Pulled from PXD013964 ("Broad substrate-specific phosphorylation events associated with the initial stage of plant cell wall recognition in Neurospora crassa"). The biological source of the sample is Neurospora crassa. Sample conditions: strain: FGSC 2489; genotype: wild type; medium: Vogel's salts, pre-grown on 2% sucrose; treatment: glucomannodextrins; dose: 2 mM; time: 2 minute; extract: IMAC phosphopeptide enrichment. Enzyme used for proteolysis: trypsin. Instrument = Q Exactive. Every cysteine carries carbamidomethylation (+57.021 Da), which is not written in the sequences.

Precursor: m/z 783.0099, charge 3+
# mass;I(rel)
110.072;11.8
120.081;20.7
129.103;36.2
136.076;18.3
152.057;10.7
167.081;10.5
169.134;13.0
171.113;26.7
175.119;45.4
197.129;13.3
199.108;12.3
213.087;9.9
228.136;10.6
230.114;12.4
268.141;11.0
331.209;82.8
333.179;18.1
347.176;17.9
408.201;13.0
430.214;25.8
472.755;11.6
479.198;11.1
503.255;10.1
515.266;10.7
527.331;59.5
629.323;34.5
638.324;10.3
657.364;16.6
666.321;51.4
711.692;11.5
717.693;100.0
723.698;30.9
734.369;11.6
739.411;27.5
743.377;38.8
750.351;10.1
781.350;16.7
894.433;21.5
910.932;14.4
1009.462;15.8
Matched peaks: {"175.12": "y1 +R", "331.21": "y3 +GV", "503.26": "y5 +GD", "666.32": "y6 +Y", "781.35": "y7 +D", "894.43": "y8 +L", "1009.46": "y9 +D", "268.14": "b2 +(pyro)-QR", "408.20": "b4-H3PO4", "347.18": "b6-H3PO4 2+", "479.20": "b8-H3PO4 2+", "750.35": "parent-H3PO4 3+", "136.08": "Y immonium"}
Rank 1: (pyro)-QRGT(ph)REPS(ph)LGLDLDYGDGVR
P(correct): 0.99
Mods: cyclisation to pyroglutamate on the N-terminus, phosphorylation on T4 and phosphorylation on S8; Formula: C92H149N29O39P2; Calculated mass: 2346.0043 Da; Precursor error: +1.5 ppm; Cleavages seen: 8 of 19; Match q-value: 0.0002; Source protein: Double-strand-break repair protein rad21 (NCU03291, Q7SDW4); Protein's organism: Neurospora crassa; Order not fixed by the main ion series: Q1-R2, G3-L11, G16-D17, G18-V19